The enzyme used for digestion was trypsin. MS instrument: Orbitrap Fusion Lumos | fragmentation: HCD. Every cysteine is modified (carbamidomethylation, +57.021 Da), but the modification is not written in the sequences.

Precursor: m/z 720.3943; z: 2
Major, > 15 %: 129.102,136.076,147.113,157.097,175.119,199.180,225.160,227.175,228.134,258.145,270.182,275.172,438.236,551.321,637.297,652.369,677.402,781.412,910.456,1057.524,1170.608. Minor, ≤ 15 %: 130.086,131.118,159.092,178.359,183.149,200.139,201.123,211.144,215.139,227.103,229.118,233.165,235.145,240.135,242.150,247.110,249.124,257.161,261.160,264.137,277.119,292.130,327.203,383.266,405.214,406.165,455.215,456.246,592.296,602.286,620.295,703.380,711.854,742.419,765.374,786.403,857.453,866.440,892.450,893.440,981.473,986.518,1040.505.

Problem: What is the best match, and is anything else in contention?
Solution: {"GVILFEETLYQK": "99%"}

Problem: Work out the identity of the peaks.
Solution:
- 147.113: y_1
- 275.172: y_2
- 438.236: y_3
- 551.321: y_4
- 652.369: y_5
- 781.412: y_6
- 910.456: y_7
- 1057.524: y_8
- 1170.608: y_9
- 157.097: b_2
- 270.182: b_3
- 383.266: b_4
- 130.086: y_1-NH3
- 257.161: y_2-H2O
- 258.145: y_2-NH3
- 892.450: y_7-H2O
- 1040.505: y_8-NH3
- 129.102: a_2
- 199.180: int. IL-CO
- 215.139: int. TL
- 227.175: int. IL
- 233.165: int. LF-CO
- 249.124: int. FE-CO
- 261.160: int. LF
- 264.137: int. YQ-CO
- 277.119: int. FE
- 292.130: int. YQ
- 405.214: int. LYQ
- 406.165: int. FEE
- 136.076: imm. Y

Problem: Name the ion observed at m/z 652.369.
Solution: The signal at m/z 652.369 is annotated y_5: the last 5 residues (TLYQK), charge 1+.

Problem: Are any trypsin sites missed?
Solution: No, none.

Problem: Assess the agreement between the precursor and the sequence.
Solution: The error is +2.3 ppm relative to the theoretical m/z of 720.3927.

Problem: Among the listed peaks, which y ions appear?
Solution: y1, y2, y3, y4, y5, y6, y7, y8 and y9.